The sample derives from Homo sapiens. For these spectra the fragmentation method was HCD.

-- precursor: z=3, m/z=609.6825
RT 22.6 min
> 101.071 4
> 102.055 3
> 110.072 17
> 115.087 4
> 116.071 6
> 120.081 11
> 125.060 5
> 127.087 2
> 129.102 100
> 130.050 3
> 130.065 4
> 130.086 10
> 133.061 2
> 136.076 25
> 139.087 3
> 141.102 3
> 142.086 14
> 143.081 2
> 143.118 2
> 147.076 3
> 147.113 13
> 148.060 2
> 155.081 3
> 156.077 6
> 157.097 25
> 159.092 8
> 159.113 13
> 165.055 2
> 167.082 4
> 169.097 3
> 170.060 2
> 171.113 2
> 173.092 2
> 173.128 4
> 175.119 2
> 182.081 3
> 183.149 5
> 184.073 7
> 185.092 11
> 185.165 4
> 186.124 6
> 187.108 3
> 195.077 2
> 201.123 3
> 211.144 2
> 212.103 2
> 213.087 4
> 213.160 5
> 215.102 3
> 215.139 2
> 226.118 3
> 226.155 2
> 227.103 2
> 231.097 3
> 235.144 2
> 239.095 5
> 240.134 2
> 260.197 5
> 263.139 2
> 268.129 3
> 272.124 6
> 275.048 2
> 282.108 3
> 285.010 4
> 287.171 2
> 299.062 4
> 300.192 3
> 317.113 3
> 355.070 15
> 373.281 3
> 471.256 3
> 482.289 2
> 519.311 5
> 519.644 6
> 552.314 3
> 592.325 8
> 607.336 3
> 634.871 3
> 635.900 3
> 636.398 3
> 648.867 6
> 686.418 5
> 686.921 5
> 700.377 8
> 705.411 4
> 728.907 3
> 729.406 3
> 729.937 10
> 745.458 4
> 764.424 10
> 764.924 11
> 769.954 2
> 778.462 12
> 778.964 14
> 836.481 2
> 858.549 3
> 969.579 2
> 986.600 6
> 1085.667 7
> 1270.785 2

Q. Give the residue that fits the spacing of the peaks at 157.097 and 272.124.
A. A difference of 115.027 is observed; it matches aspartate (D), residue mass 115.027.

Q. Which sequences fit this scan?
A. GVDPSTGKVQLTRDIIK
Assignment confidence: 0.99
Close rivals: n/a

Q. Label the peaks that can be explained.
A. 101.071 is imm. Q, 129.102 is a2, 130.086 is y1-NH3, 139.087 is b2-H2O, 147.113 is y1, 157.097 is b2, 260.197 is y2, 272.124 is b3, 287.171 is TGK internal, 373.281 is y3, 471.256 is PSTGK internal, 519.311 is y14^3, 519.644 is y14^3 iso1, 592.325 is b12^2, 635.900 is y11^2, 636.398 is y11^2 iso1, 686.418 is y12^2, 686.921 is y12^2 iso1, 729.937 is y13^2, 745.458 is y6, 769.954 is y14-NH3^2, 778.462 is y14^2, 778.964 is y14^2 iso1, 858.549 is y7, 969.579 is y8-NH3, 986.600 is y8, 1085.667 is y9, 1270.785 is y11